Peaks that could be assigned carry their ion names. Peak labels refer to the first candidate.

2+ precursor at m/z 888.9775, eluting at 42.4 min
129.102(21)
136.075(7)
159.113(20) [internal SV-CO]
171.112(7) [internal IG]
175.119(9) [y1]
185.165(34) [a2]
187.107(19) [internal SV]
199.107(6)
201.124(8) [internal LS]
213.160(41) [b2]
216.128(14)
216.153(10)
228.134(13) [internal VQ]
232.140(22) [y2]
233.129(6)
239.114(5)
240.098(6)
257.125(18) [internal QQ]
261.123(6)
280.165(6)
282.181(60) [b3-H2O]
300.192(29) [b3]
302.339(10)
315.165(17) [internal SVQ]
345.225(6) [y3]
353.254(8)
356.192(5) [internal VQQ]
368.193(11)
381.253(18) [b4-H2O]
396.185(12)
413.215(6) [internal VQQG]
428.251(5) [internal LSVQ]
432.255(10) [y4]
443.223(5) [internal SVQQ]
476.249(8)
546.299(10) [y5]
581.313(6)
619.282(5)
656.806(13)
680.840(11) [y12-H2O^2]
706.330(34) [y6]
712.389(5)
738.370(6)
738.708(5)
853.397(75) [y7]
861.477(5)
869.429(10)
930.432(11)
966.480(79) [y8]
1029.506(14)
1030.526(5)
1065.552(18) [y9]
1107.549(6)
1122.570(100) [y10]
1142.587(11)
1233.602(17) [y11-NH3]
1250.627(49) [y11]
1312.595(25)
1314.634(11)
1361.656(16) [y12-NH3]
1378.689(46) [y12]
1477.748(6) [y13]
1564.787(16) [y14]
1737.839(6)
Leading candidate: VLSVQQGVIFC[Carbamidomethyl]NSIGR, probability 0.99
Modified residues: carbamidomethylation on C11 | Chemical formula: C77H129N23O23S | Intensity explained: 75% | Backbone bonds with an ion: 14 of 15 | Residues whose order the peaks leave open: V1-L2

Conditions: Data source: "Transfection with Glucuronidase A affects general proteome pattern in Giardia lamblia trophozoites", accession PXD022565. Source organism: Giardia duodenalis assemblage B. Conditions of this sample: strain: WBC6; material: trophozoites; genotype: wild type (untransfected); medium: modified TYI-S-33. Proteolytic enzyme: trypsin. Recorded with HCD fragmentation (instrument: Q Exactive HF).